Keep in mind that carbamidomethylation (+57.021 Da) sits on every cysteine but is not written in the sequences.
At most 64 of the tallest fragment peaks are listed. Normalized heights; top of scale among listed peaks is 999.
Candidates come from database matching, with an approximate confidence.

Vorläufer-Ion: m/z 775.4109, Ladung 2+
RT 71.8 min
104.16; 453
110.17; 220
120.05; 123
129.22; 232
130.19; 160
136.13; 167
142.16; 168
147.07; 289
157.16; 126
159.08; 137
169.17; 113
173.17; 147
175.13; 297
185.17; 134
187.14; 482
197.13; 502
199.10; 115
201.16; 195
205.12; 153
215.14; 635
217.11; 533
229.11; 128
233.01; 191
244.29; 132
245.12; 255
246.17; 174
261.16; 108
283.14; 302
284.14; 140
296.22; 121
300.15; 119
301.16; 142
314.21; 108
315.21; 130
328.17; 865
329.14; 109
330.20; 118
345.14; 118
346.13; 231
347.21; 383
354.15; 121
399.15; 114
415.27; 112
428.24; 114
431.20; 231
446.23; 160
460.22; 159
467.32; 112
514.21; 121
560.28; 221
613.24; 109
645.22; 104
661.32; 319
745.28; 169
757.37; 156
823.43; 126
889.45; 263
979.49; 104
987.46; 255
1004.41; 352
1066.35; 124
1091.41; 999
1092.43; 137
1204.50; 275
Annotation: 104.16 immonium M; 147.07 y1; 187.14 a2; 197.13 b2-H2O; 215.14 b2; 229.11 y2-NH3; 246.17 y2; 328.17 b3-H2O; 330.20 y3-NH3; 346.13 b3; 347.21 y3; 428.24 y4-H2O; 431.20 a4; 446.23 y4; 560.28 y5; 661.32 y6 or b6; 757.37 y7-NH3; 889.45 y8; 987.46 y9-NH3; 1004.41 y9; 1091.41 y10; 1092.43 y10 13C; 1204.50 y11
Peptide: LTMLSDDLTNVTVK (confidence 0.99)
Chemical formula: C66H116N16O24S
Bonds covered: 10 of 13
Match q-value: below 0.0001
Neutral mass: 1548.807 Da

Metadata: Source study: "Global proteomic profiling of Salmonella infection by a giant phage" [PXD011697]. The sample material stems from Salmonella phage SPN3US. Protease used: trypsin. The mass spectrometer used for acquisition was Orbitrap Fusion Lumos. Low-resolution MS/MS; allow 0.5 m/z on fragment masses.